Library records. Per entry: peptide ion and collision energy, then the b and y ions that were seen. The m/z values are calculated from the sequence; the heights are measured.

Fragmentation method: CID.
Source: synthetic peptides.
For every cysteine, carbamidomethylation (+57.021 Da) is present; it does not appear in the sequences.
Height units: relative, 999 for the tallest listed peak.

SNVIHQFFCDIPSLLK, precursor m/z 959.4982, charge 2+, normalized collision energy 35
826.421 = 999 b7
1361.631 = 969 b11
752.884 = 959 y12^2+
557.366 = 759 y5
670.450 = 699 y6
1239.644 = 679 y10
1248.547 = 649 b10
1367.703 = 470 y11
1504.762 = 460 y12
679.352 = 420 b6
1092.576 = 410 y9
809.427 = 370 y13^2+
551.294 = 200 b5
945.507 = 200 y8
829.903 = 160 b14^2+
858.961 = 130 y14^2+
785.477 = 120 y7
886.445 = 110 b15^2+
973.489 = 110 b8
1133.520 = 100 b9
1658.800 = 70 b14
301.151 = 60 b3
681.319 = 60 b11^2+
1771.884 = 60 b15
414.235 = 50 b4
773.361 = 50 b13^2+
460.313 = 40 y4
915.982 = 40 y15^2+
1617.846 = 40 y13
624.777 = 30 b10^2+
373.281 = 20 y3
729.845 = 20 b12^2+
1458.683 = 20 b12
1545.715 = 20 b13
473.257 = 10 y8^2+
546.792 = 10 y9^2+

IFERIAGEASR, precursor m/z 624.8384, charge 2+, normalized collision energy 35
430.241 = 999 y8^2+
916.489 = 959 b8
703.373 = 639 y7
590.289 = 599 y6
333.188 = 500 y3
519.252 = 350 y5
1074.558 = 330 b10
546.303 = 320 b4
987.526 = 280 b9
730.425 = 190 b6
787.446 = 140 b7
494.762 = 130 y9^2+
568.296 = 100 y10^2+
988.517 = 100 y9
659.388 = 90 b5
261.160 = 80 b2
458.748 = 70 b8^2+
262.151 = 50 y2
462.231 = 50 y4
537.783 = 40 b10^2+
390.202 = 30 b3
175.119 = 20 y1
330.197 = 20 b5^2+
365.716 = 20 b6^2+
394.227 = 20 b7^2+
494.267 = 20 b9^2+
352.190 = 10 y7^2+

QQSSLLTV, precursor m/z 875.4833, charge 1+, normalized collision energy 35
657.357 = 999 b6
758.404 = 680 b7
544.273 = 308 b5
619.366 = 117 y6
344.156 = 42 b3
431.188 = 42 b4
257.124 = 32 b2
445.302 = 21 y4
532.334 = 21 y5
332.218 = 11 y3
747.425 = 11 y7

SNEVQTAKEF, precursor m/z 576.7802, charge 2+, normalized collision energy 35
558.252 = 999 b5
430.193 = 932 b4
494.261 = 710 y4
987.474 = 599 b9
595.309 = 577 y5
423.224 = 333 y3
723.367 = 266 y6
822.436 = 244 y7
331.125 = 200 b3
411.721 = 200 y7^2+
858.432 = 200 b8
730.337 = 178 b7
476.243 = 133 y8^2+
533.264 = 133 y9^2+
295.129 = 111 y2
659.299 = 111 b6
166.086 = 89 y1
951.478 = 67 y8
202.082 = 44 b2